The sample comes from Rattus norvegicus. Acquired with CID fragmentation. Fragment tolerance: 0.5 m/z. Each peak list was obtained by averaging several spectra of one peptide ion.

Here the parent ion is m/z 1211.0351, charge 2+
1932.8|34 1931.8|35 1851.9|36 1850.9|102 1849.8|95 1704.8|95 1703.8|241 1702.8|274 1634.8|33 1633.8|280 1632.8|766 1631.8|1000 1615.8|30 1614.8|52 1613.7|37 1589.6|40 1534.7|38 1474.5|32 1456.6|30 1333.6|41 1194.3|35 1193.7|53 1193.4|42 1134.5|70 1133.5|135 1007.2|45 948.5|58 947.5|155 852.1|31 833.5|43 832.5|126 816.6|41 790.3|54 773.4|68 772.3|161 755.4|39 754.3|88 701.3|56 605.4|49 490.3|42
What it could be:
1) GSYTYFAPSNEAWDNLDSDIR, high, 99%
PTMs: none | Elemental formula: C107H149N27O38 | Calculated mass: 2420.0557 Da | Share of listed intensity explained: 79% | Order taken from the database: G1-T4, S9-N10, E11-A12, N15-L16, S18-R21
Marked peaks: 490.3 = y4, 605.4 = y5, 772.3 = b7-H2O, 773.4 = b7-H2O 13C, 790.3 = b7, 816.6 = y14^2+, 832.5 = y7, 833.5 = y7 13C, 852.1 = y15^2+, 947.5 = y8, 948.5 = y8 13C, 1007.2 = y17^2+, 1133.5 = y9, 1134.5 = y9 13C, 1333.6 = y11, 1456.6 = b13-H2O, 1474.5 = b13, 1534.7 = y13, 1589.6 = b14, 1613.7 = y14-H2O, 1614.8 = y14-NH3, 1615.8 = y14-NH3 13C, 1631.8 = y14, 1632.8 = y14 13C, 1702.8 = y15, 1849.8 = y16, 1850.9 = y16 13C, 1931.8 = b17, 1932.8 = b17 13C